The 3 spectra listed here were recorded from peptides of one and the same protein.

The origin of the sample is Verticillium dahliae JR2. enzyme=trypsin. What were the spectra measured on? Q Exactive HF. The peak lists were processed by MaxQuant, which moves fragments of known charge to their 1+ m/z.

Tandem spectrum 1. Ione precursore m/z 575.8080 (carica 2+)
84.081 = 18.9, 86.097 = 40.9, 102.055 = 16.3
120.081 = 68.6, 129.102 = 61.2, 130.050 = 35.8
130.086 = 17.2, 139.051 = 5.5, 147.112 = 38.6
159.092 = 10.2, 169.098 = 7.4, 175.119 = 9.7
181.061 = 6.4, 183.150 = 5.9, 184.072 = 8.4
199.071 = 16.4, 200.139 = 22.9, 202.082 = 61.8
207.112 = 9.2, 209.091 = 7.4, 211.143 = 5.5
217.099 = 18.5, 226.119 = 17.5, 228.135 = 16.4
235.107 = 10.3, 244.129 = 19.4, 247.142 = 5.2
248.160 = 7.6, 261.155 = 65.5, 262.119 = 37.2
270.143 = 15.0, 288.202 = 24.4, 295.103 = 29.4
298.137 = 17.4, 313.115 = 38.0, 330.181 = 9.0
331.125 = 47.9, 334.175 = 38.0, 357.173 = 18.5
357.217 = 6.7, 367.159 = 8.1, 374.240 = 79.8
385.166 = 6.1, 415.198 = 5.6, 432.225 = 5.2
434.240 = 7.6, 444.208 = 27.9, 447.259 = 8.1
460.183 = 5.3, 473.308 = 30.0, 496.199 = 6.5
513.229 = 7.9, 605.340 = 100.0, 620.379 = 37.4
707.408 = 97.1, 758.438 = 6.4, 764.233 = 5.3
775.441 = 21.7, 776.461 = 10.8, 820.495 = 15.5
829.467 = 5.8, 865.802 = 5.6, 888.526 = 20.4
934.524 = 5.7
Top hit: [Acetyl]-SSNLSFVLNK
Assignment confidence: very high, 99%
Explained peaks:
m/z 147.112: y(1)
m/z 261.155: y(2)
m/z 374.240: y(3)
m/z 473.308: y(4)
m/z 620.379: y(5)
m/z 707.408: y(6)
m/z 820.495: y(7)
m/z 130.050: b(1)
m/z 331.125: b(3)
m/z 444.208: b(4)
m/z 129.102: y(1)-H2O
m/z 130.086: y(1)-NH3
m/z 244.129: y(2)-NH3
m/z 357.217: y(3)-NH3
m/z 199.071: b(2)-H2O
m/z 313.115: b(3)-H2O
m/z 513.229: b(5)-H2O
m/z 102.055: a(1)
m/z 184.072: internal SN-H2O
m/z 200.139: internal NL-CO
m/z 202.082: internal SN
m/z 207.112: internal SF-CO
m/z 217.099: internal SF-H2O
m/z 228.135: internal NL
m/z 235.107: internal SF
m/z 247.142: internal FV
m/z 334.175: internal SFV
m/z 447.259: internal LSFV
m/z 84.081: immonium K-NH3
m/z 86.097: immonium L/I
m/z 120.081: immonium F

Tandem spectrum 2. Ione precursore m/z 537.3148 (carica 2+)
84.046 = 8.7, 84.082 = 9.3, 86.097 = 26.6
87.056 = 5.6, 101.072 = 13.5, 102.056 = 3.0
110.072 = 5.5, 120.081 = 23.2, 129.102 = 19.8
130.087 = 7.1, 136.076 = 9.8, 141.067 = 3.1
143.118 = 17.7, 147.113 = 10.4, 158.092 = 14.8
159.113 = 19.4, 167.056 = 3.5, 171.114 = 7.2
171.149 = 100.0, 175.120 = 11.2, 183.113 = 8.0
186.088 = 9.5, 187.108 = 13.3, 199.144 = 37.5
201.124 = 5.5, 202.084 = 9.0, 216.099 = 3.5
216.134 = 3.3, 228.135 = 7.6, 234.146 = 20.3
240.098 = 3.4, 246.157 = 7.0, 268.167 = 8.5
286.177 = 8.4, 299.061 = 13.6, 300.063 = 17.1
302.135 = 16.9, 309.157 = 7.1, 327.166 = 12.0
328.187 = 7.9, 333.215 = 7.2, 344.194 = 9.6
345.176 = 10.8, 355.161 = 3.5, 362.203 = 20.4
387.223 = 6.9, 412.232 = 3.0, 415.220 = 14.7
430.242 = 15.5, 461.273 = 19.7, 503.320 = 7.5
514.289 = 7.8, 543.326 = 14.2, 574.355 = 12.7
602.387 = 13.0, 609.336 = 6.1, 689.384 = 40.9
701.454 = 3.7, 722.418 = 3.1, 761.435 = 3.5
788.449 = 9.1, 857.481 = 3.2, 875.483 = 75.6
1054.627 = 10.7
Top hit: VVSVDIVQSK
Assignment confidence: very high, 99%
Explained peaks:
m/z 147.113: y(1)
m/z 234.146: y(2)
m/z 362.203: y(3)
m/z 461.273: y(4)
m/z 574.355: y(5)
m/z 689.384: y(6)
m/z 788.449: y(7)
m/z 875.483: y(8)
m/z 199.144: b(2)
m/z 286.177: b(3)
m/z 129.102: y(1)-H2O
m/z 130.087: y(1)-NH3
m/z 216.134: y(2)-H2O
m/z 344.194: y(3)-H2O
m/z 345.176: y(3)-NH3
m/z 857.481: y(8)-H2O
m/z 268.167: b(3)-H2O
m/z 171.149: a(2)
m/z 159.113: internal VS-CO
m/z 187.108: internal VS
m/z 216.099: internal QS
m/z 228.135: internal VQ
m/z 302.135: internal SVD
m/z 328.187: internal VDI
m/z 415.220: internal SVDI
m/z 84.046: immonium Q-NH3
m/z 84.082: immonium K-NH3
m/z 86.097: immonium L/I
m/z 101.072: immonium Q

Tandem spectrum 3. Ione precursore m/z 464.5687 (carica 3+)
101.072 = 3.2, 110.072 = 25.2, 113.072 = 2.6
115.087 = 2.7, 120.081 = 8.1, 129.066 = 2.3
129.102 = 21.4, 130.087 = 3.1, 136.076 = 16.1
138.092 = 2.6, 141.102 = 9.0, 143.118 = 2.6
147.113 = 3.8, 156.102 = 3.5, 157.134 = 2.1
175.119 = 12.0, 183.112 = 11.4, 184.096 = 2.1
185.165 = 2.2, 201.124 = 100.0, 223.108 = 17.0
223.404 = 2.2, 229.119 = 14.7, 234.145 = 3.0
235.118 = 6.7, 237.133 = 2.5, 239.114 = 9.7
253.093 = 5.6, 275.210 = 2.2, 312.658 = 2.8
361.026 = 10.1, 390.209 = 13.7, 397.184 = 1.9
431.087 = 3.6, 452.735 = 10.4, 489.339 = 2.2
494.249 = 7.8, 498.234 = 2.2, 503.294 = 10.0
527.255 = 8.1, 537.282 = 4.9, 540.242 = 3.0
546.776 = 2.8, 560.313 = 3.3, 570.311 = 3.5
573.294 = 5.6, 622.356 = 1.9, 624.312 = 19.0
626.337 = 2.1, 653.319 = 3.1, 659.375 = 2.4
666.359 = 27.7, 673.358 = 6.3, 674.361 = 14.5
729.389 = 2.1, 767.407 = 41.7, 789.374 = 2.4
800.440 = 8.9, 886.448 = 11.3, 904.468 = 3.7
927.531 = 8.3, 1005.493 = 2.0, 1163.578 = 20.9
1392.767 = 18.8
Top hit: DLASTHTYLSQR
Assignment confidence: very high, 99%
Explained peaks:
m/z 175.119: y(1)
m/z 390.209: y(3)
m/z 503.294: y(4)
m/z 666.359: y(5)
m/z 767.407: y(6)
m/z 904.468: y(7)
m/z 452.735: y(7)++
m/z 546.776: y(9)++
m/z 1163.578: y(10)
m/z 229.119: b(2)
m/z 886.448: y(7)-H2O
m/z 494.249: y(8)-H2O++
m/z 573.294: y(10)-H2O++
m/z 201.124: a(2)
m/z 239.114: internal TH
m/z 397.184: internal ASTH
m/z 101.072: immonium Q
m/z 110.072: immonium H
m/z 136.076: immonium Y

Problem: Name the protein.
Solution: L-arabinitol 4-dehydrogenase (BJF96_g8666, A0A2J8BTK9).

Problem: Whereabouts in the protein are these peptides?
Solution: SSNLSFVLNK (2-11), VVSVDIVQSK (196-205), DLASTHTYLSQR (211-222).

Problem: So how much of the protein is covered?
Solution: Residue count: 32 covered of 353 total (9%).